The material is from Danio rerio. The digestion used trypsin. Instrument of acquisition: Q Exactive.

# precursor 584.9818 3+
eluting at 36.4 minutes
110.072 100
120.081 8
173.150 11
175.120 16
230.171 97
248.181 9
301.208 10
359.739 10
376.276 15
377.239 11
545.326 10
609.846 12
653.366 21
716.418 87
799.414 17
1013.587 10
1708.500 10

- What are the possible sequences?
  [TMT6plex]-MK[TMT6plex]ELEESIC[Carbamidomethyl]R
Assignment confidence: 0.99

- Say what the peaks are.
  [(175.120, "y1"), (359.739, "b2^2+"), (545.326, "b5^2+"), (609.846, "b6^2+"), (653.366, "b7^2+"), (230.171, "cleaved tag")]

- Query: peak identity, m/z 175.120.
  The ion at m/z 175.120 is y1, corresponding to the last residue (R), charge 1+.

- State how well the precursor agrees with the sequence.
  theoretical_mz=584.9845; error=-4.6 ppm.